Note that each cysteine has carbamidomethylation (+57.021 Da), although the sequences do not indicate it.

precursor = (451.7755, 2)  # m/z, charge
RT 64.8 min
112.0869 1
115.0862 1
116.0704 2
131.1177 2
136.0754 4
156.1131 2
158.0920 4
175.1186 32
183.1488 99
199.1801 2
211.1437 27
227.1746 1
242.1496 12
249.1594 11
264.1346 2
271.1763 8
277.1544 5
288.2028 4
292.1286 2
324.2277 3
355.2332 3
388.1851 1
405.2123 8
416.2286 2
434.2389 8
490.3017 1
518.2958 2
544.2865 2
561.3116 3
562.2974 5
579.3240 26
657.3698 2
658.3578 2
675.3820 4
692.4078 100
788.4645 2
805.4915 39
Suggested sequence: PILQYIR
Match probability: 0.99
Error: -2.3 ppm; Intensity explained: 96%; Bonds covered: 5 of 6; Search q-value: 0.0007; Neutral mass: 901.536 Da; Stretches of unproven order: Q4-Y5
Fragment ions: Imm-R-NH3 = 112.09, Imm-Y = 136.08, y1-NH3 = 158.09, y1 = 175.12, a2 = 183.15, int IL-CO = 199.18, b2 = 211.14, int IL = 227.17, int LQ = 242.15, int YI-CO = 249.16, int QY-CO = 264.13, y2-NH3 = 271.18, int YI = 277.15, y2 = 288.20, int QY = 292.13, b3 = 324.23, int ILQ = 355.23, int LQY = 405.21, y3-NH3 = 434.24, int ILQY = 518.30, y4-H2O = 561.31, y4-NH3 = 562.30, y4 = 579.32, y5-NH3 = 675.38, y5 = 692.41, y6-NH3 = 788.46, y6 = 805.49

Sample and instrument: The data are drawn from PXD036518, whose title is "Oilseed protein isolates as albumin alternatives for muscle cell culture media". Protein cleavage by trypsin. Data were collected with HCD fragmentation on Orbitrap Exploris 480.